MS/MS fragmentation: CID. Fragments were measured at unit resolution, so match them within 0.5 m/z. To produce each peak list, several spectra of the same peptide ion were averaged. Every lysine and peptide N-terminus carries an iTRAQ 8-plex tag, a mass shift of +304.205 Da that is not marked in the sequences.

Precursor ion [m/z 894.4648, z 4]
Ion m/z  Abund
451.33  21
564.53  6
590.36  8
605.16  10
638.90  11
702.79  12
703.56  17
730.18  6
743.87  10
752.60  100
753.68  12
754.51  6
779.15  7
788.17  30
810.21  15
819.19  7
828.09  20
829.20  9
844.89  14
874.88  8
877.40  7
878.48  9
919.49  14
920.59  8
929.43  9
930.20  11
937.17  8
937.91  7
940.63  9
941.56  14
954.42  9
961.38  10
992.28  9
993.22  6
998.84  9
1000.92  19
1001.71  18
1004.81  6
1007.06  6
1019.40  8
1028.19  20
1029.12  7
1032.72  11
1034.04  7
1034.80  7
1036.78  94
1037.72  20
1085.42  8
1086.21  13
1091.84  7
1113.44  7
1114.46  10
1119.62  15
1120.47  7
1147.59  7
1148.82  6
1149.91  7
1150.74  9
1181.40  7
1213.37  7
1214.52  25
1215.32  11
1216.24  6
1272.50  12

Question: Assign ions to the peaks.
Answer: 451.33 y1, 564.53 y2, 590.36 b3, 703.56 b4, 752.60 b11 2+, 828.09 y11 2+, 919.49 b6, 920.59 b6 iso1, 937.17 y13 2+, 961.38 b15 2+, 992.28 y14-H2O 2+, 1032.72 b7, 1034.80 b16 2+, 1036.78 y6 or y15 2+, 1086.21 y16 2+, 1147.59 b8, 1150.74 y7, 1213.37 b19 2+, 1272.50 y19 2+

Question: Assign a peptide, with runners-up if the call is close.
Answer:
  GVELSELDEQVAQAFFDLENTNQELK	confident

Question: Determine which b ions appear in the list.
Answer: b3, b4, b6, b7, b8, b11, b15, b16 and b19.

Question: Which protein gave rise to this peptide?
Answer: Small ribosomal subunit protein eS7z (RPS7A, Q9C514), residues 13 to 38.

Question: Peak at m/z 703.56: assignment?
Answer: Ion: b4. m/z: 703.56. Corresponds to the first 4 residues (GVEL), charge 1+.

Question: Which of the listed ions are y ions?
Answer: y1, y2, y7, y11, y13, y16 and y19.